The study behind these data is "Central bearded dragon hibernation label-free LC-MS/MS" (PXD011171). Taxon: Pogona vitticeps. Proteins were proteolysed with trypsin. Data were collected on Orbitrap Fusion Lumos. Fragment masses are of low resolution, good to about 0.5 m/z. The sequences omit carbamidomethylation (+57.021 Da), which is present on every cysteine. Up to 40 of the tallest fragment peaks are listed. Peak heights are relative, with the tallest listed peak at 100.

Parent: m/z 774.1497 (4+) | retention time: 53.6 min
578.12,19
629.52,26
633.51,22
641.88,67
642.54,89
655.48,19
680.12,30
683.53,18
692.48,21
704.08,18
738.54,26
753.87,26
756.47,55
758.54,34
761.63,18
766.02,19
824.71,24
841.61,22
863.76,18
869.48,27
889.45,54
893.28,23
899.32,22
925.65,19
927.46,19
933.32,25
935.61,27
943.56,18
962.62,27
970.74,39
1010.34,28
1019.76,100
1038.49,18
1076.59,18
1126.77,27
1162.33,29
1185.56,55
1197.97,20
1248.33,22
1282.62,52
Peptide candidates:
1. TGLQAQTAATLPAKTQETPPAQMEGFLHR, 99%
Mods: none
Monoisotopic mass: 3092.5713 Da
Precursor error: -0.5 ppm
Intensity explained: 42%
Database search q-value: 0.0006
Taxon: Pogona vitticeps
Precursor neutral mass: 3092.570 Da
What each peak is: 1019.76: y18(2+), 1185.56: y10, 889.45: y7, 1282.62: y11, 970.74: y17(2+), 758.54: y6, 680.12: y18(3+), 1162.33: y21(2+), 1126.77: y20(2+), 935.61: y16(2+), 1248.33: y23(2+), 692.48: y12(2+), 1197.97: y22(2+), 943.56: b10